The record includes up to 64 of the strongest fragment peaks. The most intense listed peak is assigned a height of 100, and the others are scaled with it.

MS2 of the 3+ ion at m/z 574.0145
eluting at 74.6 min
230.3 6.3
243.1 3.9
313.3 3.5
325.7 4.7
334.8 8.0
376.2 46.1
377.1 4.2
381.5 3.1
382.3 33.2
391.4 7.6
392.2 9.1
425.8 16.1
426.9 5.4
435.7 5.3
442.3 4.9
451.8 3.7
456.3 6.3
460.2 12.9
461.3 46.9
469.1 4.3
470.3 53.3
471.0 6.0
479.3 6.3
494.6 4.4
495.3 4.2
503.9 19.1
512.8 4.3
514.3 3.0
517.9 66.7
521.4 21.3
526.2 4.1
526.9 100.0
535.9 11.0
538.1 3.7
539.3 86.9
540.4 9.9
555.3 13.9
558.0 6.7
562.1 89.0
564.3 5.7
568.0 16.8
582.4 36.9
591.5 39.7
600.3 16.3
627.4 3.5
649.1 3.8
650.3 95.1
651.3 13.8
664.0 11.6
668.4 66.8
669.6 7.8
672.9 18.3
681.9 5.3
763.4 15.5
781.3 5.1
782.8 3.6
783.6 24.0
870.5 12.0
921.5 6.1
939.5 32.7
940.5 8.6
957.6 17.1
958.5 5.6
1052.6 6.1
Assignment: [TMT6plex]-IVLLDSSLE[Dehydrated]YK[TMT6plex]
Assignment confidence: probable, 90%
Elemental formula: C75[13C]8H136N14[15N]2O22
Bonds covered: 9 of 10
Neutral mass: 1719.022 Da
Fragment ions: 325.7 (y3(2+)), 334.8 (b4(2+)), 376.2 (y1), 377.1 (y1 isotope), 382.3 (y4(2+)), 392.2 (b5(2+)), 425.8 (y5(2+)), 435.7 (b6(2+)), 442.3 (b2), 460.2 (y6-H2O(2+)), 470.3 (b7-H2O(2+)), 479.3 (b7(2+)), 521.4 (y2-H2O), 526.9 (y7(2+)), 535.9 (b8(2+)), 539.3 (y2), 540.4 (y2 isotope), 555.3 (b3), 568.0 (precursor-H2O(3+)), 582.4 (b9-H2O(2+)), 591.5 (b9(2+)), 650.3 (y3), 651.3 (y3 isotope), 664.0 (b10-H2O(2+)), 668.4 (b4), 669.6 (b4 isotope), 672.9 (b10(2+)), 763.4 (y4), 783.6 (b5), 870.5 (b6), 939.5 (b7-H2O), 940.5 (b7-H2O isotope), 957.6 (b7), 958.5 (b7 isotope)

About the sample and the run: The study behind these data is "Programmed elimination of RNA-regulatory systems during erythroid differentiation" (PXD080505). The study's record names Homo sapiens and Mus musculus. Sorted reticulocytes lysed in urea, reduced/alkylated, chloroform-methanol precipitated, Trypsin/LysC digested, TMT labeled, pooled, basic pH reversed-phase fractionated (12 fractions), nanoLC on Accucore C18, Orbitrap Lumos/Ascend with FAIMS in SPS-MS3 mode. Experimental condition: material: sorted blood reticulocytes; method: TMT multiplexed, SPS-MS3 with FAIMS; fraction: BPRP fraction 02. Proteins were digested with trypsin. Fragment ions were generated by CID. MS2 resolution: low (0.5 m/z tolerance).